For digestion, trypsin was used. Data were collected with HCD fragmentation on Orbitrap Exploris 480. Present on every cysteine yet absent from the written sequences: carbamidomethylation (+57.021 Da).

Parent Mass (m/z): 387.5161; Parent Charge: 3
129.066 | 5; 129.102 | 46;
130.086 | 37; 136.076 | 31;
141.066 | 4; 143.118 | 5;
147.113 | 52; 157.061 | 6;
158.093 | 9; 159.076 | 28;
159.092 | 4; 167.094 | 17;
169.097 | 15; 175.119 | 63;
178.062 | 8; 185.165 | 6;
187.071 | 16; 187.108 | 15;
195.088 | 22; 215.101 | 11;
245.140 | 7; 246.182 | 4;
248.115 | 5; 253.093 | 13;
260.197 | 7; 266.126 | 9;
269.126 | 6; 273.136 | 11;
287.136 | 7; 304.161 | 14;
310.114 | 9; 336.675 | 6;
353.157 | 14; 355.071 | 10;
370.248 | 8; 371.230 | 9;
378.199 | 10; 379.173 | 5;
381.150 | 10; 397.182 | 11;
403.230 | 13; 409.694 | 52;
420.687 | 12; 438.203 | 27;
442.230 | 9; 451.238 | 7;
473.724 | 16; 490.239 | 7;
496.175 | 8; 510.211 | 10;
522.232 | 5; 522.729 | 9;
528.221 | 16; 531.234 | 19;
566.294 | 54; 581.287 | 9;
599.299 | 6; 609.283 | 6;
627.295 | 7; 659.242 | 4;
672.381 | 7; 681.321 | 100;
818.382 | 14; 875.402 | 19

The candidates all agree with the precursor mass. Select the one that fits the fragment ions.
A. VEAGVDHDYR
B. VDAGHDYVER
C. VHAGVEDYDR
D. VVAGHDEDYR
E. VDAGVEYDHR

Option B, VDAGHDYVER.

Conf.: 99%
Labelled peaks: 681.321 y5; 175.119 y1; 566.294 y4; 409.694 y6(2+); 136.076 imm Y; 159.076 int. DA-CO; 438.203 y7(2+); 195.088 int. GH; 875.402 y7; 531.234 y9(2+); 167.094 int. GH-CO; 187.071 int. DA; 473.724 y8(2+); 187.108 a2; 304.161 y2; 818.382 y6; 403.230 y3; 253.093 int. HD; 215.101 b2; 381.150 int. DAGH; 310.114 int. GHD; 266.126 int. AGH; 522.729 y9-NH3(2+); 158.093 y1-NH3; 287.136 y2-NH3; 522.232 y9-H2O(2+); 129.066 int. AG